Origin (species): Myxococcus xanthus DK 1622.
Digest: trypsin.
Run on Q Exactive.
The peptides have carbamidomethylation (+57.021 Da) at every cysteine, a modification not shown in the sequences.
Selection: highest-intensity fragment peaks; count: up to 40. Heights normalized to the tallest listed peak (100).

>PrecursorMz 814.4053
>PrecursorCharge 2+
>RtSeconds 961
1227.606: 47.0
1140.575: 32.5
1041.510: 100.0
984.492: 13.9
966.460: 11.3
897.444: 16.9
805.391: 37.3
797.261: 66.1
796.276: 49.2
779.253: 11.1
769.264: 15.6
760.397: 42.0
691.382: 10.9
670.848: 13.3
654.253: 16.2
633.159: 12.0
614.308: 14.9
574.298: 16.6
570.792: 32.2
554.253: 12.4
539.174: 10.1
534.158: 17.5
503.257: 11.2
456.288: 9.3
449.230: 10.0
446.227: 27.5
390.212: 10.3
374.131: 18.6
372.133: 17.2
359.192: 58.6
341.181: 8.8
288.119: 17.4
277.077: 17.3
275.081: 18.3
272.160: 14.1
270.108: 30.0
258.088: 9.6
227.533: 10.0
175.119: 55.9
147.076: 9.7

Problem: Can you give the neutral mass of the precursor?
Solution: 1626.796 Da, obtained as 2 × (m/z − 1.00728).

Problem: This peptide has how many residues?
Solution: It contains 16 residues.

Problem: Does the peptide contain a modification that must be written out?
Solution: Nope.

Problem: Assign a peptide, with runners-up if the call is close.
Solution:
#1 ESALSVGSHSVAAQER [99%]

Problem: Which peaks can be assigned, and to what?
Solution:
mz,ion
175.119,y1
270.108,b3-H2O
272.160,int(SAL)
288.119,b3
359.192,int(SALS)
449.230,y8^2
503.257,y4
570.792,y11^2
574.298,y5
614.308,y12^2
670.848,y13^2
760.397,y7
984.492,y9
1041.510,y10
1140.575,y11
1227.606,y12

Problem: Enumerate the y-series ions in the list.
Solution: y1, y4, y5, y7, y8, y9, y10, y11, y12 and y13.

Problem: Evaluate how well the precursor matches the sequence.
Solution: The theoretical m/z is 814.4054, which gives an error of -0.1 ppm.

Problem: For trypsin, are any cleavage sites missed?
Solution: The peptide contains none.